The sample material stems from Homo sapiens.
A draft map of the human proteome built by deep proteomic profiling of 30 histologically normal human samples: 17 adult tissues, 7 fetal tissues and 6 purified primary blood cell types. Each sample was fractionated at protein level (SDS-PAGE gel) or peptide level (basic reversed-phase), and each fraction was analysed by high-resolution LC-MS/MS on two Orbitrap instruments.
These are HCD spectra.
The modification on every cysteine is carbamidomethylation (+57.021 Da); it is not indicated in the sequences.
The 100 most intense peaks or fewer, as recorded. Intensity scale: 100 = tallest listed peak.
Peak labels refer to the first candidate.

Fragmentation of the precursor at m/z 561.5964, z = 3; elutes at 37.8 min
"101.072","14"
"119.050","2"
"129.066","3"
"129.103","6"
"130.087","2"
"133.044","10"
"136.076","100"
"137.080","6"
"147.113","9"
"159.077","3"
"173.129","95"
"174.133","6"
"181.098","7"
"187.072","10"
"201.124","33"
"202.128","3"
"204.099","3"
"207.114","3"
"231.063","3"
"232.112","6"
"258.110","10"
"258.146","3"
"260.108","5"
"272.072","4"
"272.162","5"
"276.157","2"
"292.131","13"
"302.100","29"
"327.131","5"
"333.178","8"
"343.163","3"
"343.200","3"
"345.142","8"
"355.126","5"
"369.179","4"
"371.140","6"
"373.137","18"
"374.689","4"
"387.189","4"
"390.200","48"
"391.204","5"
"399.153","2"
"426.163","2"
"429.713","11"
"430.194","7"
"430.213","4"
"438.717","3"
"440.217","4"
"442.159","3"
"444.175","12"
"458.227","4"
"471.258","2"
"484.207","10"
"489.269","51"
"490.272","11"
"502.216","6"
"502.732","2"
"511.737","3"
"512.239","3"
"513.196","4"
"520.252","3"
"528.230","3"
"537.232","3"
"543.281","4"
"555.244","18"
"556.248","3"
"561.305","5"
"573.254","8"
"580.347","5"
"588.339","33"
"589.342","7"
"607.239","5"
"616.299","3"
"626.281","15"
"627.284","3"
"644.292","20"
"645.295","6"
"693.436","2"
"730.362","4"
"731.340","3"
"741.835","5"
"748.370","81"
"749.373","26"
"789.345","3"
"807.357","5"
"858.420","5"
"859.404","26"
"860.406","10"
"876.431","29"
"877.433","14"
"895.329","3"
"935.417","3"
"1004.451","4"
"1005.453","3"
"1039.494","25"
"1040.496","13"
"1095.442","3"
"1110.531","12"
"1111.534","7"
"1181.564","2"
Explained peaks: 147.113 is y1 +K | 276.157 is y2 +E | 333.178 is y3 +G | 390.200 is y4 +G | 489.269 is y5 +V | 588.339 is y6 +V | 748.370 is y7 +C | 374.689 is y7++ | 876.431 is y8 +Q | 438.717 is y8++ | 1039.494 is y9 +Y | 520.252 is y9++ | 1110.531 is y10 +A | 1181.564 is y11 +A | 741.835 is y14++ +ADD | 201.124 is b2 +SL | 272.162 is b3 +A | 387.189 is b4 +D | 502.216 is b5 +D | 573.254 is b6 +A | 644.292 is b7 +A | 807.357 is b8 +Y | 935.417 is b9 +Q | 1095.442 is b10 +C | 129.103 is y1-H2O | 130.087 is y1-NH3 | 258.146 is y2-H2O | 471.258 is y5-H2O | 730.362 is y7-H2O | 731.340 is y7-NH3 | 858.420 is y8-H2O | 859.404 is y8-NH3 | 429.713 is y8-H2O++ | 511.737 is y9-NH3++ | 369.179 is b4-H2O | 484.207 is b5-H2O | 555.244 is b6-H2O | 626.281 is b7-H2O | 789.345 is b8-H2O | 173.129 is a2 | 616.299 is a7 | 159.077 is AD-CO internal | 187.072 is AD internal | 231.063 is DD internal | 232.112 is CV-CO internal | 258.110 is DAA internal | 260.108 is CV internal | 292.131 is YQ internal | 302.100 is ADD internal | 343.163 is VGGE internal | 373.137 is ADDA internal | 101.072 is imm Q | 133.044 is imm C(cam) | 136.076 is imm Y | 137.080 is imm Y 13C | 174.133 is a2 13C | 202.128 is b2 13C | 391.204 is y4 13C | 430.213 is y8-H2O++ 13C | 490.272 is y5 13C | 512.239 is y9-NH3++ 13C | 556.248 is b6-H2O 13C | 589.342 is y6 13C | 627.284 is b7-H2O 13C | 645.295 is b7 13C | 749.373 is y7 13C | 860.406 is y8-NH3 13C | 877.433 is y8 13C | 1040.496 is y9 13C | 1111.534 is y10 13C
Best match: SLADDAAYQCVVGGEK
Probability: 0.99
Modified residues: only the fixed ones
Molecular formula: C70H111N19O27S
Calculated monoisotopic mass: 1681.7618 Da
Matched intensity: 89%
Cleavages seen: 14 of 15
Protein: Myosin-binding protein C, cardiac-type (MYBPC3, Q14896)
Residues: 427-442
Precursor neutral mass: 1681.767 Da